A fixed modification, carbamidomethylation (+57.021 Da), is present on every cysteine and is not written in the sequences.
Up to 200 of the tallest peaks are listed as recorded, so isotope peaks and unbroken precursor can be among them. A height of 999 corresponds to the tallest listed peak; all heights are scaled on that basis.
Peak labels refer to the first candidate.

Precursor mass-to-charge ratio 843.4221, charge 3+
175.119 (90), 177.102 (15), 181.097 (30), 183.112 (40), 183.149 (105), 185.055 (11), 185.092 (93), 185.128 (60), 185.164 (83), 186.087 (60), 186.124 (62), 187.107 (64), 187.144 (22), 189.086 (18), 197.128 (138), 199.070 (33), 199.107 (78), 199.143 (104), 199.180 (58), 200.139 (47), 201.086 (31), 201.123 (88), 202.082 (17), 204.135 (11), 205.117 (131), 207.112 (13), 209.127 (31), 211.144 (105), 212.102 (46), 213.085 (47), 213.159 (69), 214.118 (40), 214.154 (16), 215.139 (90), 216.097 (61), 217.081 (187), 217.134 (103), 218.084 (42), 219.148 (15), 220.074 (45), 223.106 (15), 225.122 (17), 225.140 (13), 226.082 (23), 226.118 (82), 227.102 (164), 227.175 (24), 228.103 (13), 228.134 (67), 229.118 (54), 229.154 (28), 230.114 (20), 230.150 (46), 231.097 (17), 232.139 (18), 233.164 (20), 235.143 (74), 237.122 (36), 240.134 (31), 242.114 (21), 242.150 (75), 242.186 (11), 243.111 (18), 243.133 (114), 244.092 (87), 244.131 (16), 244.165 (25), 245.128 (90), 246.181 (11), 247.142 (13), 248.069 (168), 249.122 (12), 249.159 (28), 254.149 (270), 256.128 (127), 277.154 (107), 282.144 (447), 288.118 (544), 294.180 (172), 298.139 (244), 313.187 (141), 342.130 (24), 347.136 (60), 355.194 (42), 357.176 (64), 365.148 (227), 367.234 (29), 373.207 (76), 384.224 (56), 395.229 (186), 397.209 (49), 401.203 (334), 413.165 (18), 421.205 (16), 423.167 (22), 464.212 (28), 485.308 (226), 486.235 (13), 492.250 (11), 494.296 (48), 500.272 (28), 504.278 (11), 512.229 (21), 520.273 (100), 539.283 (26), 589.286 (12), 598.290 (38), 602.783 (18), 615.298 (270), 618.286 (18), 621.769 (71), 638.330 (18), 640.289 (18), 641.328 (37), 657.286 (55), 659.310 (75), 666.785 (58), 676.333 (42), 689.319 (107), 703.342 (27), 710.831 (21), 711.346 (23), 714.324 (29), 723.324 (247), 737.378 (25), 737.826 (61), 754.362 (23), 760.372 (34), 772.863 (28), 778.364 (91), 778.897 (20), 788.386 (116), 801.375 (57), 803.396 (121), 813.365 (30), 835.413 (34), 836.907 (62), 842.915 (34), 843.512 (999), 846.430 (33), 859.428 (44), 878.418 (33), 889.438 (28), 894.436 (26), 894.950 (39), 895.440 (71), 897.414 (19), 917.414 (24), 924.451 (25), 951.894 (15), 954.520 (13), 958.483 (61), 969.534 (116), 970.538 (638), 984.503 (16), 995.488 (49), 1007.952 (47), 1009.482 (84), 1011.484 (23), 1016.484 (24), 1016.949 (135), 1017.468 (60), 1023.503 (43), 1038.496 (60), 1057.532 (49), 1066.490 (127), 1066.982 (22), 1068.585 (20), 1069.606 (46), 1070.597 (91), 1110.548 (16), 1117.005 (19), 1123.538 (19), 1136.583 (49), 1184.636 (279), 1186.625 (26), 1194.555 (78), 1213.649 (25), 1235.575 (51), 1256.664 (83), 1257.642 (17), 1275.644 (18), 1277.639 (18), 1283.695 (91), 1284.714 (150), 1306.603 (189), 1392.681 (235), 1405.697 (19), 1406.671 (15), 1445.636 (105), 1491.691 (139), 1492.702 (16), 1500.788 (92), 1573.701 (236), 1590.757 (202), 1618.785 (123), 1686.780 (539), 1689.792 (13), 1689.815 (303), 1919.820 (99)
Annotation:
205.117 y2
365.148 y3
464.212 y4
199.143 b2
313.187 b3
384.224 b4
1392.681 b13
1618.785 b15
1689.815 b16
894.950 b17^2
187.107 y2-H2O
347.136 y3-H2O
801.375 b15-NH3^2
836.907 b16-NH3^2
Potential peptides:
1) VVNAPIFHVNADDPEAVIYVCSV (90%)
Modifications: only the fixed ones; Molecular formula: C114H174N28O35S; Theoretical neutral mass: 2527.2417 Da; Precursor error: +1.1 ppm; Protein's organism: Mus musculus; Specificity: one end was not made by the enzyme; Stretches of unproven order: P5-D13, P14-E15, I18-Y19, S22-V23

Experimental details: Source species: Mus musculus. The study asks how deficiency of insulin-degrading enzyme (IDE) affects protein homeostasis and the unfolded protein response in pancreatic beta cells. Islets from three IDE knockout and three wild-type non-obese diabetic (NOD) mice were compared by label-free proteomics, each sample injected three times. The sample: strain: NOD; material: pancreatic islets. The protein sample was treated with trypsin for digestion. Instrument: timsTOF. Processing: isotope clusters collapsed and converted to charge 1; other peaks left as measured.